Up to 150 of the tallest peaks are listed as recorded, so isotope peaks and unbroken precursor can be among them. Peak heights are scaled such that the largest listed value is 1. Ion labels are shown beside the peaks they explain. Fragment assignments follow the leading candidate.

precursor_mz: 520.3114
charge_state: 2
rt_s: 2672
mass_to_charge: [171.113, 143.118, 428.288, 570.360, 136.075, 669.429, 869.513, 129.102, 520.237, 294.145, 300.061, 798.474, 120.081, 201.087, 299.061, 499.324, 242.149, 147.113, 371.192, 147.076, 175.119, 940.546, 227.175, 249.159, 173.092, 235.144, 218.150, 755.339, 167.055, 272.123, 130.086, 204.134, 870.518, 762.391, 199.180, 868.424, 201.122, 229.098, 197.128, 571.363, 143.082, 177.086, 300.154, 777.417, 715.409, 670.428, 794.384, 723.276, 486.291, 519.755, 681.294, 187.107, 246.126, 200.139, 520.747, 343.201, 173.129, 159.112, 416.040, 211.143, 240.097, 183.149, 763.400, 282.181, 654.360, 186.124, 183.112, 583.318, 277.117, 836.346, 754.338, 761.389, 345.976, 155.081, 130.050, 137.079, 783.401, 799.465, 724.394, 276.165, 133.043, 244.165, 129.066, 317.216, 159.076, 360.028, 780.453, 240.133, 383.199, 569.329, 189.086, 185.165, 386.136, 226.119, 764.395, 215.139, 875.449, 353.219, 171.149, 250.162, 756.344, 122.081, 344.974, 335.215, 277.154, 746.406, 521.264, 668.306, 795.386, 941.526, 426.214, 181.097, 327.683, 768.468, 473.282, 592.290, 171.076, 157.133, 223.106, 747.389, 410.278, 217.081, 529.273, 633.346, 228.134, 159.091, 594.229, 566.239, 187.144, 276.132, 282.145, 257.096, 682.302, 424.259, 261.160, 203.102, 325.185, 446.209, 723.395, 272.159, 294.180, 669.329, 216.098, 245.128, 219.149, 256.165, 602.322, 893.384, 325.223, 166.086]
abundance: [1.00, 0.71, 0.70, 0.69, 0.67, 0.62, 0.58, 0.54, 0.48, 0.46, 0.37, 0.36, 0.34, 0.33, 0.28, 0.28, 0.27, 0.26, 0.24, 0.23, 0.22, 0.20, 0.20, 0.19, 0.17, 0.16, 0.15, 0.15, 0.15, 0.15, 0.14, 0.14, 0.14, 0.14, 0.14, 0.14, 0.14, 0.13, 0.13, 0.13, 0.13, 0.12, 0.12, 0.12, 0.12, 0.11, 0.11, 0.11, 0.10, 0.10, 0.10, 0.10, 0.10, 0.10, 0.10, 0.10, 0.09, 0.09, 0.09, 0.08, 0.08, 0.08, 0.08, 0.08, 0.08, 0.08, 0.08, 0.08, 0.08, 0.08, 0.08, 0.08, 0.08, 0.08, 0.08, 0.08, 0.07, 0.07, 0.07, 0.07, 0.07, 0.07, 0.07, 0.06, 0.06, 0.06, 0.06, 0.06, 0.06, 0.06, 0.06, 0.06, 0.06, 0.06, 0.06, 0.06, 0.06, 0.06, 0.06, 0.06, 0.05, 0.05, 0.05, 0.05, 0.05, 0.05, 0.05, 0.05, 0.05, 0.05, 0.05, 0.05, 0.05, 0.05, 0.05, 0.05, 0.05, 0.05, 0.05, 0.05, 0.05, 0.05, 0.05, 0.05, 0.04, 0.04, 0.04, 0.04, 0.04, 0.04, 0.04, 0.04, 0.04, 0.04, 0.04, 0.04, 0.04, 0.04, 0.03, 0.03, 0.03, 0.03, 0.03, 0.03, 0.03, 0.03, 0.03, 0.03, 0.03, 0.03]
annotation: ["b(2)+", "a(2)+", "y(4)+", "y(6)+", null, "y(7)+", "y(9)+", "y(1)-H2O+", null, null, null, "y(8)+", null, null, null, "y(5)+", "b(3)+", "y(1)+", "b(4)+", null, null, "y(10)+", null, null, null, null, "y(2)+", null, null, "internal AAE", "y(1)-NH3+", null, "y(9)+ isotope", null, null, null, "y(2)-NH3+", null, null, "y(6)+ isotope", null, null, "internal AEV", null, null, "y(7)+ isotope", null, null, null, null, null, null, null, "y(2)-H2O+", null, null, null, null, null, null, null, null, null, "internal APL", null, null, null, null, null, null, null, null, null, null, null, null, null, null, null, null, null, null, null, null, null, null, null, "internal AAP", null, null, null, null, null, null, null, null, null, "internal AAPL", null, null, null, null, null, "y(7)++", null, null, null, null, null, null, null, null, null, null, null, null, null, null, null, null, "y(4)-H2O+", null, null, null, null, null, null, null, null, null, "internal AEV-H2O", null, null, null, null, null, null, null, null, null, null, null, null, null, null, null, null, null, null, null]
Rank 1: VAAEVAAPLAK 99%
PTMs: none; Calculated monoisotopic mass: 1038.6073 Da; Explained intensity: 41%; Bond coverage: 9 of 10; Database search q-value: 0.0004; Neutral mass: 1038.608 Da

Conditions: Proteolysis: trypsin. Fragment ions were generated by HCD.